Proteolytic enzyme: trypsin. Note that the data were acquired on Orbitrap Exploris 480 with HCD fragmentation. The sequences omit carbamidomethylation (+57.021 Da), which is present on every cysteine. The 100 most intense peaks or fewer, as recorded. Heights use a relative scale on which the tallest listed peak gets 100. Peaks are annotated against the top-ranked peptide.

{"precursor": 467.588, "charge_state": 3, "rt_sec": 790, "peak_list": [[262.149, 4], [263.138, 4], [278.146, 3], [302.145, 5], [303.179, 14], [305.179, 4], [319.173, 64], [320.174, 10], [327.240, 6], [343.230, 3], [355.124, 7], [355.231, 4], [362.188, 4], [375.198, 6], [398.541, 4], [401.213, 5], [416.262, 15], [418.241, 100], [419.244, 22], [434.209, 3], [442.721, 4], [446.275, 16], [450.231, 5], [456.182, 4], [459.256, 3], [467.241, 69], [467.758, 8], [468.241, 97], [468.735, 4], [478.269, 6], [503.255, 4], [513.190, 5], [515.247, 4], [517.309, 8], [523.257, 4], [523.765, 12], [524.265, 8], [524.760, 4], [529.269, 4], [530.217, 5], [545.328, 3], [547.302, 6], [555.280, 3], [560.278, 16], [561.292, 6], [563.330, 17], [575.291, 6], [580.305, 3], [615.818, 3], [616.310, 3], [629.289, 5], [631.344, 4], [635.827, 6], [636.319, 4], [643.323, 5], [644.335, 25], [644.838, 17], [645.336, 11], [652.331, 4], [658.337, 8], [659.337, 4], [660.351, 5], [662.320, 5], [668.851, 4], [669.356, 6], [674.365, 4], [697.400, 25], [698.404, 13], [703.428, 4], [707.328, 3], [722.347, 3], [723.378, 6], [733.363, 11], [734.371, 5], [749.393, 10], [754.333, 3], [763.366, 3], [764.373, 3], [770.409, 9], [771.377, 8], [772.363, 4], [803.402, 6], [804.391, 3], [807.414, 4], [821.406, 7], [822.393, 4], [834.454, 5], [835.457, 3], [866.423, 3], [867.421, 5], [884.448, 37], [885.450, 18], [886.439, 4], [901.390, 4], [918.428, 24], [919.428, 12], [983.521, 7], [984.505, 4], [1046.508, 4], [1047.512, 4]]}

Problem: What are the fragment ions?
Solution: {"262.15": "y2", "302.15": "y3-NH3", "319.17": "y3", "320.17": "y3 M+1", "327.24": "a4", "355.23": "b4", "401.21": "y4-NH3", "418.24": "y4", "419.24": "y4 M+1", "434.21": "b9-NH3(2+)", "442.72": "b9(2+)", "515.25": "y10-NH3(2+)", "517.31": "y5", "523.77": "y10(2+)", "524.27": "y10(2+) M+1", "561.29": "b12-H2O(2+)", "580.31": "y11(2+)", "615.82": "y12(2+)", "631.34": "y6", "635.83": "y13-NH3(2+)", "644.34": "y13(2+)", "644.84": "y13(2+) M+1", "645.34": "y13(2+) M+2", "770.41": "b8", "803.40": "y8", "866.42": "b9-H2O", "867.42": "b9-NH3", "884.45": "b9", "885.45": "b9 M+1", "901.39": "y9-NH3", "918.43": "y9", "919.43": "y9 M+1", "983.52": "b10", "1046.51": "y10", "1047.51": "y10 M+1"}

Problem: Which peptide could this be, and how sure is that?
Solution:
1. IGAIKN[Deamidated]GDNVVGSR: 98%

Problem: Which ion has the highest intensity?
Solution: m/z 418.241 is due to y4, that is, the last 4 residues (VGSR), charge 1+.

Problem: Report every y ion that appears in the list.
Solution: y2, y3, y4, y5, y6, y8, y9, y10, y11, y12 and y13.